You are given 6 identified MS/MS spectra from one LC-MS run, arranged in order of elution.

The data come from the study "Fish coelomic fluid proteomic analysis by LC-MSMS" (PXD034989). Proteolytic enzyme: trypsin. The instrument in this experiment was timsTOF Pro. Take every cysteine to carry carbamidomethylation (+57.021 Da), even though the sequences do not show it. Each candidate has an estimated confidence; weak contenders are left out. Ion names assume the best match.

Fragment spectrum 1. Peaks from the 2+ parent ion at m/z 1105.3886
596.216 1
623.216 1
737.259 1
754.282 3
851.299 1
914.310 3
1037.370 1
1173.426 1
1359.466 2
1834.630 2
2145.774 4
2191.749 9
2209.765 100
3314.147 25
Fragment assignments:
| m/z | ion |
|---|---|
| 596.22 | y4 |
| 623.22 | b5 |
| 737.26 | b6 |
| 754.28 | y6 |
| 851.30 | b7 |
| 914.31 | y7 |
| 1037.37 | b9 |
| 1173.43 | y9 |
| 1359.47 | y11 |
| 1834.63 | y15 |
| 2209.77 | p |
Shortlist:
1) M[Oxidation]DICSNNGECVCGTCECK [90%]
Order taken from the database: M1-I3, C4-S5, G8-E9, C10-V11, G13-T14, C15-K18

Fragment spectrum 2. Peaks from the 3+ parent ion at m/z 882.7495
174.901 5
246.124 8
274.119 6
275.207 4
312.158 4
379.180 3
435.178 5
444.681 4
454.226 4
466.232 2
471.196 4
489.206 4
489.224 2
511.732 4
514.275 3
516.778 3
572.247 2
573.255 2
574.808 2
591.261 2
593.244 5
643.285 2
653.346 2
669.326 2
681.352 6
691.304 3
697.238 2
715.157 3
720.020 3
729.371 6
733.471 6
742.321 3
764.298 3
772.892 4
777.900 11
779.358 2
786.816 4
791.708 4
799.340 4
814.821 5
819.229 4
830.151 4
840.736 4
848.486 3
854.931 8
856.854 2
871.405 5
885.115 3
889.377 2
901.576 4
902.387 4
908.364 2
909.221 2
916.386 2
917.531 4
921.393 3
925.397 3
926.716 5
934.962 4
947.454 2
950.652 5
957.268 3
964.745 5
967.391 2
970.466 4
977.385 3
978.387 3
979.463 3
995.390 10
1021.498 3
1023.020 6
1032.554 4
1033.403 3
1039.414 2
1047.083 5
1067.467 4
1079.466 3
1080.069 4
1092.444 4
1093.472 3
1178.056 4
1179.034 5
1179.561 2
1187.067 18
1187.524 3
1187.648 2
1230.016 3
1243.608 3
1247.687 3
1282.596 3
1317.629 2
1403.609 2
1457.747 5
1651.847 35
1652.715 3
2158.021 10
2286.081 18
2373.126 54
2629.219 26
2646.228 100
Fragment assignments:
| m/z | ion |
|---|---|
| 246.12 | a2 |
| 274.12 | b2 |
| 275.21 | y2 |
| 471.20 | b4-H2O |
| 489.21 | b4 |
| 516.78 | y9++ |
| 572.25 | b5-H2O |
| 691.30 | b6 |
| 729.37 | y13++ |
| 777.90 | y14++ |
| 791.71 | y22+++ |
| 854.93 | y16++ |
| 917.53 | y8 |
| 934.96 | y17++ |
| 967.39 | a9 |
| 977.39 | b9-H2O |
| 978.39 | b9-H2O M+1 |
| 995.39 | b9 |
| 1032.55 | y9 |
| 1092.44 | b10 |
| 1178.06 | y22-H2O++ |
| 1187.07 | y22++ |
| 1243.61 | y23++ |
| 1457.75 | y13 |
| 1651.85 | y15 |
| 2158.02 | y20 |
| 2286.08 | y21 |
| 2373.13 | y22 |
| 2646.23 | p |
Shortlist:
1) CISQTTSCGPPPDVNDADTIELKK [99%]
Order taken from the database: P12-N15, A17-L22

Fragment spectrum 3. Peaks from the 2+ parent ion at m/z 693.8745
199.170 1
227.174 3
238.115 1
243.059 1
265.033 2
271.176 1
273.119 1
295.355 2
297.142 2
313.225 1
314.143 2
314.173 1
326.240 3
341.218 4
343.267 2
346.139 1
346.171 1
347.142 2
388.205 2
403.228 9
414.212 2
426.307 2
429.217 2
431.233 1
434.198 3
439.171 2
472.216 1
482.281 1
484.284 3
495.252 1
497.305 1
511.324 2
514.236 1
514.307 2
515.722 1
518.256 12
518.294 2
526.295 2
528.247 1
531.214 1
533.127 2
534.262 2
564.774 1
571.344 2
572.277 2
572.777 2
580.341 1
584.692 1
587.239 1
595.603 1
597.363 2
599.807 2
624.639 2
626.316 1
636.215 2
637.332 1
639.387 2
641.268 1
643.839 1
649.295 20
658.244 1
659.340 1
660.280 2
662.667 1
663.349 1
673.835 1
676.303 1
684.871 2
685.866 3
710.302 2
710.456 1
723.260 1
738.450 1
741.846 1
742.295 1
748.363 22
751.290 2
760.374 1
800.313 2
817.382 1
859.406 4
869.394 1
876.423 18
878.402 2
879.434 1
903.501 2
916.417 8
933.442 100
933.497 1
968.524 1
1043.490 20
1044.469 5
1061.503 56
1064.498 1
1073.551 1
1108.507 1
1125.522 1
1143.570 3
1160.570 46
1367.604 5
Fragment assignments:
| m/z | ion |
|---|---|
| 227.17 | b2 |
| 273.12 | y2-NH3 |
| 314.14 | internal QGQ |
| 326.24 | b3 |
| 341.22 | internal LVQ |
| 403.23 | y3 |
| 511.32 | b5 |
| 518.26 | y4 |
| 572.28 | y10-NH3++ |
| 572.78 | y10-NH3++ M+1 |
| 637.33 | y11++ |
| 639.39 | b6 |
| 649.30 | y5 |
| 684.87 | p-H2O++ |
| 710.46 | a7 |
| 738.45 | b7 |
| 748.36 | y6 |
| 859.41 | y7-NH3 |
| 876.42 | y7 |
| 916.42 | y8-NH3 |
| 933.44 | y8 |
| 1043.49 | y9-H2O |
| 1044.47 | y9-NH3 |
| 1061.50 | y9 |
| 1160.57 | y10 |
Shortlist:
1) ILVQGQVMDLDR [99%]
Order taken from the database: L10-R12

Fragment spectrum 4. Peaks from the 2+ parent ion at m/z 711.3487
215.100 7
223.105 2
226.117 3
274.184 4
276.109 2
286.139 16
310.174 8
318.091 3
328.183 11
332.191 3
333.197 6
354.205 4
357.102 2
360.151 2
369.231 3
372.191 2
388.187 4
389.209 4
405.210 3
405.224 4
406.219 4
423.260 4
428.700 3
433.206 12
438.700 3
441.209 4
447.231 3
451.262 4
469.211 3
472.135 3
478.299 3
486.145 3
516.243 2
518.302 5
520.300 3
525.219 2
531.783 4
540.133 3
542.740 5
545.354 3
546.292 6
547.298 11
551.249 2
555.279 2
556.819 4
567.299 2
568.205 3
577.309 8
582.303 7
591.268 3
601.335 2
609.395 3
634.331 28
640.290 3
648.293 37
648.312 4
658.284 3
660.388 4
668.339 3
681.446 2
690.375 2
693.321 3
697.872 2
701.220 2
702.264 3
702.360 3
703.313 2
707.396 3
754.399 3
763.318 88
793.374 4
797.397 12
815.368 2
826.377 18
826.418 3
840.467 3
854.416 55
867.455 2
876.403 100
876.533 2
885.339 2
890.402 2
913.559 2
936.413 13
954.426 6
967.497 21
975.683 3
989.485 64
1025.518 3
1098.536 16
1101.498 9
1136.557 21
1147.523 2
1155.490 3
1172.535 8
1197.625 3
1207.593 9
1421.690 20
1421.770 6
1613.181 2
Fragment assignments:
| m/z | ion |
|---|---|
| 215.10 | b2 |
| 274.18 | y2 |
| 286.14 | b3 |
| 318.09 | internal SDD |
| 372.19 | y3-NH3 |
| 389.21 | y3 |
| 405.21 | a4 |
| 433.21 | b4 |
| 438.70 | y8++ |
| 546.29 | b5 |
| 591.27 | y5 |
| 648.29 | y6 |
| 763.32 | y7 |
| 876.40 | y8 |
| 989.49 | y9 |
| 1136.56 | y10 |
| 1207.59 | y11 |
| 1421.69 | p |
Shortlist:
1) DVAFLIDGSDDVR [99%]
Order taken from the database: D1-V2, S9-D10, V12-R13

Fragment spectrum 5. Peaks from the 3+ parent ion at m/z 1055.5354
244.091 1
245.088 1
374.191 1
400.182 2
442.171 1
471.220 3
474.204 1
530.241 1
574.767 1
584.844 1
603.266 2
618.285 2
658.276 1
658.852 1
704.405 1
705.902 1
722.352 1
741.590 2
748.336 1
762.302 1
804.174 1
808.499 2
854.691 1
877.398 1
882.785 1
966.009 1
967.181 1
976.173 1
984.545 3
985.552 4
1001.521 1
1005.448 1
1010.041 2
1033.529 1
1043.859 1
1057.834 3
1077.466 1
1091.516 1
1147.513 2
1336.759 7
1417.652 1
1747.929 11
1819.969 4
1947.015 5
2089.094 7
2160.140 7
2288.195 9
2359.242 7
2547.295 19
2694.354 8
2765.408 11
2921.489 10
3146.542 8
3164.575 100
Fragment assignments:
| m/z | ion |
|---|---|
| 244.09 | b2 |
| 400.18 | b4 |
| 471.22 | b5 |
| 584.84 | y12++ |
| 618.29 | b6 |
| 658.28 | b7-NH3 |
| 704.41 | y15++ |
| 877.40 | b9 |
| 984.55 | y10 |
| 1005.45 | b10 |
| 1147.51 | b12 |
| 1336.76 | y14 |
| 1417.65 | b15 |
| 1747.93 | y18 |
| 1947.02 | y20 |
| 2089.09 | y22 |
| 2160.14 | y23 |
| 2288.20 | y24 |
| 2359.24 | y25 |
| 2547.30 | y27 |
| 2694.35 | y28 |
| 2765.41 | y29 |
| 2921.49 | y31 |
| 3164.58 | p |
Shortlist:
1) NEGVAFGMAQAAAQAPDQAPAAIPLKAENAGGK [90%]
Order taken from the database: N1-E2, G3-V4, G7-M8, Q14-A15, P16-Q18, P20-A21, A22-I23, P24-K33

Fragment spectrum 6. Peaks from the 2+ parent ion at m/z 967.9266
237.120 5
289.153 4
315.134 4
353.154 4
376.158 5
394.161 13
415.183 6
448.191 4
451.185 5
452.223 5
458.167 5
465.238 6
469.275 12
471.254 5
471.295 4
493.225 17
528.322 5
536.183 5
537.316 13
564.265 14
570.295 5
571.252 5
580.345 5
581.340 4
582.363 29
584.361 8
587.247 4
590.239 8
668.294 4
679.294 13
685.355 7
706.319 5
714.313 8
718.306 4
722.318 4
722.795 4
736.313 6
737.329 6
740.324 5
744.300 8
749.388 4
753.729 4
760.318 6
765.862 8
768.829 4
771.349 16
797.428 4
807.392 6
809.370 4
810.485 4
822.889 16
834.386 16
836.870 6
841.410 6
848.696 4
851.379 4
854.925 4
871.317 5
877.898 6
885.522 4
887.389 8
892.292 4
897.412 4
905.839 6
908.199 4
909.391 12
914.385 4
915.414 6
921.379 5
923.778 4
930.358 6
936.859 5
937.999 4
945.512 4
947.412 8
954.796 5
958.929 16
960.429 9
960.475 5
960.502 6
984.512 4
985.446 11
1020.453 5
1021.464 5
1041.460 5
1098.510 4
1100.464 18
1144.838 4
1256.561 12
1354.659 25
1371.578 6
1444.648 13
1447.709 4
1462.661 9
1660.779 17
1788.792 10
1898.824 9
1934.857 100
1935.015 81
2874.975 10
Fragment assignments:
| m/z | ion |
|---|---|
| 237.12 | a2 |
| 394.16 | b3 |
| 493.23 | b4 |
| 564.27 | b5 |
| 679.29 | b6 |
| 718.31 | b7-H2O |
| 736.31 | b7 |
| 771.35 | y14++ |
| 958.93 | p-H2O++ |
| 985.45 | y8 |
| 1100.46 | y9 |
| 1256.56 | y11 |
| 1371.58 | y12 |
| 1934.86 | p |
Shortlist:
1) YTEVADGVDNIFMDSMK [90%]
Order taken from the database: Y1-E3, N10-K17
Probably mixed in: VLQQIPASDLFSSAAFGGK, charge 2, m/z 968.51; its peaks: b4 469.28, b5 582.36, y10 984.51, y14 1354.66